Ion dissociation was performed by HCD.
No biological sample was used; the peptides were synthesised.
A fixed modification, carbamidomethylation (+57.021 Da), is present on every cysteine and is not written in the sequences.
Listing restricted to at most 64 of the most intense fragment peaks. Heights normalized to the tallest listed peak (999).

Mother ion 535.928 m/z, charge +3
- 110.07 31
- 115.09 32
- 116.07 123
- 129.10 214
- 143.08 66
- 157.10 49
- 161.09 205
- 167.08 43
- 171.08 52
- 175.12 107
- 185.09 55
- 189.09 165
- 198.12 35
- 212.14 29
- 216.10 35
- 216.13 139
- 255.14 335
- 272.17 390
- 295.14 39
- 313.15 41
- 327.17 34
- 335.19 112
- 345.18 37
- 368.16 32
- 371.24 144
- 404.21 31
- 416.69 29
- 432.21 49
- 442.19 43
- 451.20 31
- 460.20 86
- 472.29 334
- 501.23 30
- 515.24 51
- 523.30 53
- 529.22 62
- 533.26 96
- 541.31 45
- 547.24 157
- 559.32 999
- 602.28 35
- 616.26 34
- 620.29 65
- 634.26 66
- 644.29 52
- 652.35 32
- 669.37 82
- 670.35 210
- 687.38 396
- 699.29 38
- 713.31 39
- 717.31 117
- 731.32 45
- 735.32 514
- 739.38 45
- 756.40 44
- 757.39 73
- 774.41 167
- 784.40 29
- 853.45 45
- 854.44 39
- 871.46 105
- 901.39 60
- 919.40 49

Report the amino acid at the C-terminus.
The residue is arginine (R).

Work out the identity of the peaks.
PS-CO internal = 157.10, a2 = 161.09, PS-H2O internal = 167.08, b2-H2O = 171.08, y1 = 175.12, PS internal = 185.09, b2 = 189.09, SK-H2O internal = 198.12, SQ internal = 216.10, SK internal = 216.13, y2-NH3 = 255.14, y2 = 272.17, PSQ-H2O internal = 295.14, PSQ internal = 313.15, SKE-H2O internal = 327.17, y6-H2O++ = 335.19, SKE internal = 345.18, y3 = 371.24, b4 = 404.21, b8++ = 416.69, SSKE internal = 432.21, b9-H2O++ = 451.20, b9++ = 460.20, y4 = 472.29, PSQST internal = 501.23, b5 = 533.26, y5-H2O = 541.31, y5 = 559.32, b6-H2O = 602.28, b6 = 620.29, y6-H2O = 669.37, y6-NH3 = 670.35, y6 = 687.38, b7-H2O = 717.31, b7 = 735.32, y7-H2O = 756.40, y7-NH3 = 757.39, y7 = 774.41, y8-H2O = 853.45, y8-NH3 = 854.44, y8 = 871.46, b9-H2O = 901.39, b9 = 919.40

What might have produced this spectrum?
TSSKESDPSQSTVPR
Match confidence: very strong, 99%